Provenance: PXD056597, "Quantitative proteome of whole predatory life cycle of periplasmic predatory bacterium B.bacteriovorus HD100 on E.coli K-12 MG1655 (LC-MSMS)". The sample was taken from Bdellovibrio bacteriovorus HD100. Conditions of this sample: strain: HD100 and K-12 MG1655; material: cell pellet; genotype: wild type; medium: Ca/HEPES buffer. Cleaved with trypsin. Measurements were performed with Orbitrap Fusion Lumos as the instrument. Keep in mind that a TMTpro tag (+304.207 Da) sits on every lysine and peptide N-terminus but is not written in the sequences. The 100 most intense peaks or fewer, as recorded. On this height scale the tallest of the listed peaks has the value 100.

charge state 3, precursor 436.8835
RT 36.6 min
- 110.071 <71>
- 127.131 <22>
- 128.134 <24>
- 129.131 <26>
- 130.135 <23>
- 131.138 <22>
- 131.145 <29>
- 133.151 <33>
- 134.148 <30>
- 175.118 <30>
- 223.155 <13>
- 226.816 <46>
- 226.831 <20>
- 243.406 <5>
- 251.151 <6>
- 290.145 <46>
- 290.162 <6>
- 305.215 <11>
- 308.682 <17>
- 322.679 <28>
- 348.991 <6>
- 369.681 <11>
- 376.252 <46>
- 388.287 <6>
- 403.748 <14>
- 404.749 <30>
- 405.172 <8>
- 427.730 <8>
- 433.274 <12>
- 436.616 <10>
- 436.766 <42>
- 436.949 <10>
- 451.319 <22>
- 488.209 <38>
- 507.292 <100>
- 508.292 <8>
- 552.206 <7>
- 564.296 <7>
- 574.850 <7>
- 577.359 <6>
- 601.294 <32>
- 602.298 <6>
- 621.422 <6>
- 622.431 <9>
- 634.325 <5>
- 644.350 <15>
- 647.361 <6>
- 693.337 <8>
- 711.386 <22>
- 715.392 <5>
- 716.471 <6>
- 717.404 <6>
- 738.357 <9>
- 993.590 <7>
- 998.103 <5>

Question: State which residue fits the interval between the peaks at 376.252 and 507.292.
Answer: The separation is 131.040, consistent with methionine (M) at residue mass 131.040.

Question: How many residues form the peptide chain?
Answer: Number of residues: 8.

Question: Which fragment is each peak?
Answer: y1 +R at 175.118 | y2 +D at 290.145 | y3 +D at 405.172 | y4 +M[Oxidation] at 552.206 | b1 +A at 376.252 | b2 +M at 507.292 | b3 +H at 644.350 | b3^2 at 322.679 | y4-CH4SO at 488.209 | y5-CH4SO at 601.294 | internal HL-CO at 223.155 | internal HL at 251.151 | H immonium at 110.071 | whole tag at 305.215 | reporter at 127.131 | reporter at 128.134 | reporter at 129.131 | reporter at 130.135 | reporter at 131.138 | reporter at 131.145 | reporter at 133.151 | reporter at 134.148 | b2 iso1 at 508.292 | y5-CH4SO iso1 at 602.298

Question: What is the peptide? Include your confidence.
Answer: AMHLM[Oxidation]DDR
Certainty: 99%

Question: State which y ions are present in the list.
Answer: y1, y2, y3 and y4.